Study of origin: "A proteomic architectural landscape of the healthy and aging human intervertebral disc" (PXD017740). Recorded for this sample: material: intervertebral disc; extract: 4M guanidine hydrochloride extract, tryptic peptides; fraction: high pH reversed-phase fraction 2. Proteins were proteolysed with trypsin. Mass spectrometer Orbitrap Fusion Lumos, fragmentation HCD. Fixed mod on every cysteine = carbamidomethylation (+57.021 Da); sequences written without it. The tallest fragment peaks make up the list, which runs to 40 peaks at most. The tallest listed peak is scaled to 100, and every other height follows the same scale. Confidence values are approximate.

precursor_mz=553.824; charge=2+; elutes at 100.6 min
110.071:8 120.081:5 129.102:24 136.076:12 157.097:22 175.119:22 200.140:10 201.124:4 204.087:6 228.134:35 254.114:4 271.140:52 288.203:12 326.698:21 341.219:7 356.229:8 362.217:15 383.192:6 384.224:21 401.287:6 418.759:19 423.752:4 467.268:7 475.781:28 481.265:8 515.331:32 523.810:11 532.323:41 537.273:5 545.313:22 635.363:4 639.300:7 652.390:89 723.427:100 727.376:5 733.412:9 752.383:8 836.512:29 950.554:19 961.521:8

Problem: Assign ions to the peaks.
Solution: 110.071 immonium H, 175.119 y1, 200.140 a2, 228.134 b2, 288.203 y2, 401.287 y3, 515.331 y4, 545.313 parent-NH3²⁺

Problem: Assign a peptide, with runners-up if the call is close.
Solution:
#1 LNHLNNLLR [0.98]

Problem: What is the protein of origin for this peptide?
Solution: C3 and PZP-like alpha-2-macroglobulin domain-containing protein 8 (CPAMD8, Q8IZJ3), residues 1131 to 1139.